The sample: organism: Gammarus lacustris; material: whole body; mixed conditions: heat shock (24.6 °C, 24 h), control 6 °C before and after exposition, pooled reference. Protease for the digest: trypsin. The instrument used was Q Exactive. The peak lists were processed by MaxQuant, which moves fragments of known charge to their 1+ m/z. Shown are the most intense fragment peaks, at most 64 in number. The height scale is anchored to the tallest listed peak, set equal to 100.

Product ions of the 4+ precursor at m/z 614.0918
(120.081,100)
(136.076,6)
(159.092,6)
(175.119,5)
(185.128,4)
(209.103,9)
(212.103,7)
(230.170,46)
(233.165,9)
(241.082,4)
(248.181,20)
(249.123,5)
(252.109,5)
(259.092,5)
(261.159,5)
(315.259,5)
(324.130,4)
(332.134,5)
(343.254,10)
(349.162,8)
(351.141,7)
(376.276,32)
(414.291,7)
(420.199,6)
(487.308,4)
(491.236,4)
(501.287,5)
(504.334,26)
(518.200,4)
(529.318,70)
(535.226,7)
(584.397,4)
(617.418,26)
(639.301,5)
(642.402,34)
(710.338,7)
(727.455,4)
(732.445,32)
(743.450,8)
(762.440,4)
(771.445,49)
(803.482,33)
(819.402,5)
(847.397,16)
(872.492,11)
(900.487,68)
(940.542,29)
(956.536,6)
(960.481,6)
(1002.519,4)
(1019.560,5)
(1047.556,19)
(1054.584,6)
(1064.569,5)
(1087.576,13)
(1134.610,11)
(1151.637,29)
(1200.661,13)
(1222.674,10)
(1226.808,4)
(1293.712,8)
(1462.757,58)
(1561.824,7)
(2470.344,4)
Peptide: (tmt)-LADLEEFIAAPNHADIQK(tmt) (99%)
Chemical formula: C105[13C]8H179N25[15N]2O33; Monoisotopic mass: 2452.3368 Da; Mass error: +0.5 ppm; Measured neutral mass: 2452.338 Da; Residues the ladder does not order: none
Peak annotations: 120.081 is Imm-F, 529.318 is b3, 900.487 is b6, 771.445 is b5, 230.170 is intact tag, 642.402 is b4, 803.482 is y5, 376.276 is y1, 732.445 is y4, 940.542 is y6, 1151.637 is y8, 617.418 is y3, 504.334 is y2, 1047.556 is b7, 872.492 is a6, 1134.610 is y8-NH3, 1222.674 is y9, 343.254 is b1, 233.165 is internal FI-CO, 209.103 is internal HA, 349.162 is internal PNH, 1293.712 is y10, 743.450 is a5, 414.291 is b2, 535.226 is internal PNHAD, 212.103 is internal PN, 1054.584 is y7, 420.199 is internal APNH, 252.109 is internal NH, 1019.560 is a7, 261.159 is internal FI, 315.259 is a1, 259.092 is internal EE, 241.082 is internal EE-H2O, 487.308 is y2-NH3, 185.128 is internal IA, 324.130 is internal HAD